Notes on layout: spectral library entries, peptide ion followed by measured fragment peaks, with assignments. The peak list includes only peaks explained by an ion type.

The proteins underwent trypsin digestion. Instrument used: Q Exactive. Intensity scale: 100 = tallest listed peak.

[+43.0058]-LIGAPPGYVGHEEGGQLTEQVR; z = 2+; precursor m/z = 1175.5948
157.10 <2> "b_1", 175.12 <4> "y_1", 242.15 <2> "int(QL)", 252.13 <3> "int(PPG)", 270.18 <6> "b_2",
327.20 <25> "b_3", 398.24 <5> "b_4", 402.25 <3> "y_3", 415.20 <5> "int(PPGY)", 514.26 <6> "y_4-NH3",
571.28 <2> "int(PPGYVG)", 632.33 <2> "y_5", 879.92 <4> "y_16(2+)", 928.45 <7> "y_17(2+)", 967.97 <3> "y_18-H2O(2+)",
968.47 <7> "y_18-NH3(2+)", 976.98 <69> "y_18(2+)", 977.48 <100> "y_18(2+) M+1", 987.52 <5> "y_9", 1012.49 <2> "y_19(2+)",
1041.00 <4> "y_20(2+)", 1097.54 <3> "y_21(2+)", 1116.57 <4> "y_10", 1167.09 <3> "precursor-NH3(2+)", 1167.58 <6> "precursor-NH3(2+) M+1",
1245.61 <5> "y_11", 1382.67 <3> "y_12", 1439.68 <11> "y_13", 1538.76 <4> "y_14", 1539.76 <5> "y_14 M+1",
1701.82 <2> "y_15", 1758.83 <2> "y_16", 1855.89 <5> "y_17", 1952.95 <6> "y_18", 1953.95 <10> "y_18 M+1"
Conf.: 85%